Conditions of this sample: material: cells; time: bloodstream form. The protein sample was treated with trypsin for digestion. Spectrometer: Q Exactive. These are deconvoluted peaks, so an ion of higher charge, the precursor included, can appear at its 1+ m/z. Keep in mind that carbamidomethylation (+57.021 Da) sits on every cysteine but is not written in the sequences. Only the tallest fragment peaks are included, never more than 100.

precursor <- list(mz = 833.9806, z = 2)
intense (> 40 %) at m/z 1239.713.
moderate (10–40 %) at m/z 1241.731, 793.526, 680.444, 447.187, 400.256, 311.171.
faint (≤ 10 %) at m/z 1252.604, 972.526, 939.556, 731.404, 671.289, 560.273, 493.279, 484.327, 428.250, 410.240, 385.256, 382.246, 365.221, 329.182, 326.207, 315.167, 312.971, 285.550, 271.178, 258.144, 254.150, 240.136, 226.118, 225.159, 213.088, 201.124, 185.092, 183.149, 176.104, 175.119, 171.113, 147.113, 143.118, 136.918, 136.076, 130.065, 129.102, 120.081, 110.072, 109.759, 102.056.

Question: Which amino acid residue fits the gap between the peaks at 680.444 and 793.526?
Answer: Gap of 113.082 observed, consistent with residue mass 113.084 for leucine or isoleucine (L/I).

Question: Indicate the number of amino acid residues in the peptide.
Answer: 16 amino acid residues.

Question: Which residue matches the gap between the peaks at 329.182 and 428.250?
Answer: Gap of 99.068 observed, consistent with residue mass 99.068 for valine (V).

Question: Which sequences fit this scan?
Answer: GLTGVPSFDIPVVPLR (almost certain)

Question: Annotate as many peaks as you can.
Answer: 120.081 (imm(F)); 143.118 (a_2); 171.113 (b_2); 175.119 (y_1); 185.092 (PS internal); 240.136 (TGV-18 internal); 254.150 (b_3-18); 258.144 (TGV internal); 271.178 (y_2-17); 311.171 (b_4-18); 329.182 (b_4); 385.256 (y_3); 400.256 (a_5); 410.240 (b_5-18); 428.250 (b_5); 447.187 (PSFD internal); 484.327 (y_4); 560.273 (PSFDI internal); 680.444 (y_6); 793.526 (y_7); 1239.713 (y_11)

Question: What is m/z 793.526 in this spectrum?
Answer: At m/z 793.526 the ion is y_7, which denotes the last 7 residues (IPVVPLR), charge 1+.

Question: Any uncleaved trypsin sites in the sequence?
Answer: No.

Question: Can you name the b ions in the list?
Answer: b2, b4 and b5.

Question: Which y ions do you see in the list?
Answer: y1, y3, y4, y6, y7 and y11.